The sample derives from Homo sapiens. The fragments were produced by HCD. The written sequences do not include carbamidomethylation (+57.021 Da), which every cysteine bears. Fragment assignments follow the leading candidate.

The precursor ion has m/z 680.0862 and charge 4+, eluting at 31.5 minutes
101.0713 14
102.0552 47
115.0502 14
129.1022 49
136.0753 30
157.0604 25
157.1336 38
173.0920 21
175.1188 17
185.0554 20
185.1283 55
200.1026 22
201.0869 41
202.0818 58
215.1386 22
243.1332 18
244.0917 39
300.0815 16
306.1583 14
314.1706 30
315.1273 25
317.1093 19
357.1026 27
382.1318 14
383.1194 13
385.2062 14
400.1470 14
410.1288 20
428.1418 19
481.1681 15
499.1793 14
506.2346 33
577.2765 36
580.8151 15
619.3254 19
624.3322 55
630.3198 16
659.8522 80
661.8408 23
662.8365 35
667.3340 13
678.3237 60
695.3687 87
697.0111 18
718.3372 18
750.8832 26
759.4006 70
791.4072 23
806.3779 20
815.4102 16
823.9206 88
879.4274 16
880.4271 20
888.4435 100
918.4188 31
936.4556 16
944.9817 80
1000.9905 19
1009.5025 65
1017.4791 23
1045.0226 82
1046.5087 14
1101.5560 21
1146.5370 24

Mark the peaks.
175.1188 = y(1); 580.8151 = y(10)²⁺; 624.3322 = y(11)²⁺; 659.8522 = y(12)²⁺; 695.3687 = y(13)²⁺; 759.4006 = y(14)²⁺; 823.9206 = y(15)²⁺; 888.4435 = y(16)²⁺; 944.9817 = y(17)²⁺; 630.3198 = y(17)³⁺; 1009.5025 = y(18)²⁺; 1045.0226 = y(19)²⁺; 697.0111 = y(19)³⁺; 1101.5560 = y(20)²⁺; 202.0818 = b(2); 317.1093 = b(3); 619.3254 = y(5)-NH3; 750.8832 = y(14)-NH3²⁺; 815.4102 = y(15)-NH3²⁺; 879.4274 = y(16)-H2O²⁺; 1000.9905 = y(18)-NH3²⁺; 185.0554 = b(2)-NH3; 300.0815 = b(3)-NH3; 357.1026 = b(4)-NH3; 428.1418 = b(5)-NH3; 499.1793 = b(6)-NH3; 157.1336 = int(AL-CO); 173.0920 = int(AE-CO); 185.1283 = int(AL); 200.1026 = int(QA); 201.0869 = int(AE); 215.1386 = int(EL-CO); 243.1332 = int(EL); 244.0917 = int(DGA); 314.1706 = int(LAE); 315.1273 = int(DGAA); 385.2062 = int(ALAE); 101.0713 = imm(Q); 102.0552 = imm(E)

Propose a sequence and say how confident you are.
SNDGAALAELEEQAASANKPNFRGTR, 0.99

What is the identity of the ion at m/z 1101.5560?
m/z 1101.5560 is identified as y(20)²⁺, representing the last 20 residues (LAELEEQAASANKPNFRGTR), charge 2+.